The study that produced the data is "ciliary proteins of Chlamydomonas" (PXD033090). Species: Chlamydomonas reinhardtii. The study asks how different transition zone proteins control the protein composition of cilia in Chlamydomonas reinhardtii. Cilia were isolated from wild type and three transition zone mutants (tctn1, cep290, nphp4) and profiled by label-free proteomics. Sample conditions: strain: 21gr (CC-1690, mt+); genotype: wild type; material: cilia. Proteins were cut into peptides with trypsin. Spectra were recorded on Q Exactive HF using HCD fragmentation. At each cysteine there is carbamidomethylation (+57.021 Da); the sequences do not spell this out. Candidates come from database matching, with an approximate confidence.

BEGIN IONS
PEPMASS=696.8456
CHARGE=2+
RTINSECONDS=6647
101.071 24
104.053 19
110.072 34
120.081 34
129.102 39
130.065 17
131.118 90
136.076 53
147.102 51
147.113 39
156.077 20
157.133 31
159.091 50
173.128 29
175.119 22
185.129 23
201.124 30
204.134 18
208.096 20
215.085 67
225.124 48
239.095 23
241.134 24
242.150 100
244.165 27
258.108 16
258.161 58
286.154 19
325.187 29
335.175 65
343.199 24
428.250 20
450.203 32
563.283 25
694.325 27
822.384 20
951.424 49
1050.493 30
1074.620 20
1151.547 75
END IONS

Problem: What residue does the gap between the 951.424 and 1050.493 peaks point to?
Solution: The gap is 99.069, which matches valine (V), residue mass 99.068.

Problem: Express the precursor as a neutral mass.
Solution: 1391.677 Da, i.e. (m/z − 1.00728) × 2.

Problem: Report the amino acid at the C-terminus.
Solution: That is lysine (K).

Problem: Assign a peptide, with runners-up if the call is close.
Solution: IQTVEQMLDGMK
How sure: 99%

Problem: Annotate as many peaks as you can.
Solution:
- y1, 147.113
- y3, 335.175
- y4, 450.203
- y5, 563.283
- y6, 694.325
- y7, 822.384
- y8, 951.424
- y9, 1050.493
- y10, 1151.547
- b2, 242.150
- b3, 343.199
- y1-H2O, 129.102
- b2-NH3, 225.124
- b3-H2O, 325.187
- internal-TV-CO, 173.128
- internal-TV, 201.124
- internal-EQ, 258.108
- immonium Q, 101.071
- immonium M, 104.053

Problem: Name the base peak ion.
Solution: Assignment for m/z 242.150: b2, i.e. the first 2 residues (IQ), charge 1+.

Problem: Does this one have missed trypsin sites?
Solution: No.

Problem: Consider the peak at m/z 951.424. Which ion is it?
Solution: Identity of m/z 951.424: y8 - the last 8 residues (EQMLDGMK), charge 1+.

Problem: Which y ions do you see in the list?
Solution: y1, y3, y4, y5, y6, y7, y8, y9 and y10.